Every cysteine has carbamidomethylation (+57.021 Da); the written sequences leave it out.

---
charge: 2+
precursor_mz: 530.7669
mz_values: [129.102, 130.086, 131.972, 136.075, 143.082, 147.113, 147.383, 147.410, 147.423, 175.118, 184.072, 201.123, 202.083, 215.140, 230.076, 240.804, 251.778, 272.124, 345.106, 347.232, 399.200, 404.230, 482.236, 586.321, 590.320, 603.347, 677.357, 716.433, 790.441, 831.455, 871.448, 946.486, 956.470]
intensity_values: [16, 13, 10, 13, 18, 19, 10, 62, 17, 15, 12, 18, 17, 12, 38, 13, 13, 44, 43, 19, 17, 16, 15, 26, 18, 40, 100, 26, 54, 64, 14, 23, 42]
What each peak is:
- 147.113: y1 +K
- 347.232: y3 +SL
- 603.347: y5 +QQ
- 716.433: y6 +I
- 831.455: y7 +D
- 946.486: y8 +D
- 230.076: b2 +ND
- 345.106: b3 +D
- 129.102: y1-H2O
- 130.086: y1-NH3
- 586.321: y5-NH3
- 202.083: a2
Possible peptides:
#1 NDDIQQSLK [99%]
PTMs: none
Theoretical neutral mass: 1059.5197 Da
Mass error: -0.4 ppm
From protein: UPF0184 protein AAEL002161 (LOC113501569, A0A7E5WDR7)
Stretches of unproven order: S7-L8

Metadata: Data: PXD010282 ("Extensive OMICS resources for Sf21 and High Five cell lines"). Species listed for the study: Spodoptera frugiperda and Trichoplusia ni. Conditions of this sample: strain: High Five; material: cells; extract: tryptic peptides, high pH reversed-phase prefractionated; method: MaxQuant Andromeda peak list, HCD FTMS. Cleaved with trypsin. Fragments with a clear isotope pattern were recalculated as singly charged ions.